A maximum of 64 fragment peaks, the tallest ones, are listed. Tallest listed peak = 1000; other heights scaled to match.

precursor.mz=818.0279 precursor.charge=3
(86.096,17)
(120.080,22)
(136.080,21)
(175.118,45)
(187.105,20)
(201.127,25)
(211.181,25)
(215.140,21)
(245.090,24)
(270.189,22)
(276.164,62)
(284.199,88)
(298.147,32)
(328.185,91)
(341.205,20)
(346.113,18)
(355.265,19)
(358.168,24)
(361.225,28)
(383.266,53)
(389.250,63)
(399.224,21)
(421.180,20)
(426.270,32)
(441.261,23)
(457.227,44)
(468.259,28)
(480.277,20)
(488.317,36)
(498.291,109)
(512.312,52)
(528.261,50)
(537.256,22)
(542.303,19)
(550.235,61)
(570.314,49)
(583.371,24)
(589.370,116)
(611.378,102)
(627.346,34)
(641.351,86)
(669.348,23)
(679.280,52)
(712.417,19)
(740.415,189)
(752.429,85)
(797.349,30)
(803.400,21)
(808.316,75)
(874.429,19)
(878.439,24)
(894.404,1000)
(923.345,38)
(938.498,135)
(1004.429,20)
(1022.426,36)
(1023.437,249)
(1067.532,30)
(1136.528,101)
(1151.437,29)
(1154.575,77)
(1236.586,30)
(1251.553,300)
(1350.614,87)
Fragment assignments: 938.50 -> y8, 589.37 -> y5, 752.43 -> y6, 1154.58 -> y10, 808.32 -> b6, 389.25 -> y3, 276.16 -> y2, 550.24 -> b4, 679.28 -> b5, 175.12 -> y1, 923.35 -> b7, 1022.43 -> b8, 488.32 -> y4, 1067.53 -> y9, 1151.44 -> b9, 270.19 -> b2, 421.18 -> b3, 86.10 -> L/I immonium
Potential peptides:
- IRC[+47.9847]EEEDVEM[+15.9949]SEDAYTVLTR, 85%
Modified residues: trioxidation on C3 and oxidation on M10 | Calculated mass: 2451.0418 Da | Mass error: +8.2 ppm | Bonds covered: 17 of 19 | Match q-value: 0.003 | Neutral mass: 2451.062 Da

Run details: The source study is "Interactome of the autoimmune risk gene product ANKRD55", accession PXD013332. Origin (species): Homo sapiens. The protein sample was treated with trypsin for digestion. Fragmentation mode: CID.